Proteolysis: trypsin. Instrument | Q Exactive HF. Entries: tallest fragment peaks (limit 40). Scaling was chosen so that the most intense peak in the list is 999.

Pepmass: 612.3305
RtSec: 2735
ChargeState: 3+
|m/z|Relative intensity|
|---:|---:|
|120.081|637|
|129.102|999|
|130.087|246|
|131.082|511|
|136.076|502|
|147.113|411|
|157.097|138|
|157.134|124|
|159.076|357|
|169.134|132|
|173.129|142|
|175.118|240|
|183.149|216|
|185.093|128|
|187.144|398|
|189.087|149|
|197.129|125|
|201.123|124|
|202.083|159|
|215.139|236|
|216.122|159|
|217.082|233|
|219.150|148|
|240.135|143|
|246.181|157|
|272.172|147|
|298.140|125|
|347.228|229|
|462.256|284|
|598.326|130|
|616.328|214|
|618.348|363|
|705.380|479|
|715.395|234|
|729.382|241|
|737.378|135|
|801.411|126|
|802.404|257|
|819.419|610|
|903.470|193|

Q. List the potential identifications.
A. SASEKLVSTINSGVDTVK (99%)

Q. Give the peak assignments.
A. y1-H2O at 129.102, y1-NH3 at 130.087, a2 at 131.082, y1 at 147.113, GV internal at 157.097, b2 at 159.076, TV-CO internal at 173.129, TI-CO internal at 187.144, ST internal at 189.087, TI-H2O internal at 197.129, TV internal at 201.123, NS internal at 202.083, TI internal at 215.139, SE internal at 217.082, y2 at 246.181, y3 at 347.228, y4 at 462.256, b6 at 616.328, y6 at 618.348, y7 at 705.380, b7 at 715.395, y8-H2O at 801.411, y8 at 819.419, b9 at 903.470